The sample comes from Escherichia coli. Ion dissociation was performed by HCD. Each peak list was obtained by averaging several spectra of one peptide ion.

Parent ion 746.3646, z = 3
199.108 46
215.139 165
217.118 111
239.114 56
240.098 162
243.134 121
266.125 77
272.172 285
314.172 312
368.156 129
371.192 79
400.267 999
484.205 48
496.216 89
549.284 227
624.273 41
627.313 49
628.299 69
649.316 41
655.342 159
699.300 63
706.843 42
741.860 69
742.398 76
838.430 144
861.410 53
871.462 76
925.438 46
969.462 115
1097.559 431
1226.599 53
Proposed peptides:
1) LEQQQQANAEPEEQVDPRK (confidence 99%)
Mods: none
Calculated monoisotopic mass: 2236.0720 Da
Backbone bonds with an ion: 9 of 18
Order not shown by the fragments: L1-E2, A7-N8, P11-E12, E13-D16, P17-K19
Peak identities:
199.108 46 n/a
215.139 165 a2
217.118 111 n/a
239.114 56 n/a
240.098 162 n/a
243.134 121 b2
266.125 77 n/a
272.172 285 n/a
314.172 312 n/a
368.156 129 n/a
371.192 79 b3
400.267 999 y3
484.205 48 int. PEEQ
496.216 89 n/a
549.284 227 y9^2
624.273 41 n/a
627.313 49 b5
628.299 69 n/a
649.316 41 y11^2
655.342 159 n/a
699.300 63 n/a
706.843 42 n/a
741.860 69 y13^2
742.398 76 n/a
838.430 144 n/a
861.410 53 y15-NH3^2
871.462 76 y7
925.438 46 y16-NH3^2
969.462 115 n/a
1097.559 431 y9
1226.599 53 y10